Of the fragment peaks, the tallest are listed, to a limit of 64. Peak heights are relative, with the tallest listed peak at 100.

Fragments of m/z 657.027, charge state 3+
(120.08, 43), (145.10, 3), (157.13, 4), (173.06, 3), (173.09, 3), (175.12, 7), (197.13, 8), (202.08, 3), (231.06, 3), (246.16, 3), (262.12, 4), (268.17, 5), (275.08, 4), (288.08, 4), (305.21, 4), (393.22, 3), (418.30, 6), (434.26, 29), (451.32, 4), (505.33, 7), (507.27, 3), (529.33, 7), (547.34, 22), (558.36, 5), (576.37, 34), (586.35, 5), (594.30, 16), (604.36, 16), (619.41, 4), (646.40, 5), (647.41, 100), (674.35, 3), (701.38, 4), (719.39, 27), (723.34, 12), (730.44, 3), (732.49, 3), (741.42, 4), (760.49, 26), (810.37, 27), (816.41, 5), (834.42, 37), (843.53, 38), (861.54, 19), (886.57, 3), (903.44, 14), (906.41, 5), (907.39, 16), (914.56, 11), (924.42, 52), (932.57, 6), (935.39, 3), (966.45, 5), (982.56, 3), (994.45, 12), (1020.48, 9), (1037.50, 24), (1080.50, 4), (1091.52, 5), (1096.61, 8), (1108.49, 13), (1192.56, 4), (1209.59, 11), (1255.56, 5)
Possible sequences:
* (+304.21)-LSAAITALNSESNFAR - very strong, 99%
Mods: a TMTpro tag on the N-terminus
Theoretical neutral mass: 1968.0601 Da
Share of listed intensity explained: 66%
Cleavages seen: 15 of 15
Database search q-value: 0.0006
Observed mass: 1968.059 Da
Ion assignments: {"imm. F": 120.08, "int. TA-CO": 145.10, "int. TA": 173.09, "y1": 175.12, "int. NS": 202.08, "y2": 246.16, "int. NF": 262.12, "whole tag": 305.21, "y3": 393.22, "b1": 418.30, "b2": 505.33, "y4": 507.27, "b3-H2O": 558.36, "b3": 576.37, "y5": 594.30, "a4": 619.41, "b4": 647.41, "y6": 723.34, "a5": 732.49, "b5": 760.49, "y7": 810.37, "b6-H2O": 843.53, "b6": 861.54, "y8-H2O": 906.41, "y8-NH3": 907.39, "b7-H2O": 914.56, "y8": 924.42, "b7": 932.57, "y9-NH3": 1020.48, "y9": 1037.50, "y10-NH3": 1091.52, "y11-NH3": 1192.56, "y11": 1209.59}

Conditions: Organism: Rattus norvegicus. Experimental condition: material: hippocampus; time: aged (70 weeks old at start); tmt mix: ethanol gavage and water gavage rats; fraction: 12. Digested with trypsin. The measurements were made on Q Exactive HF.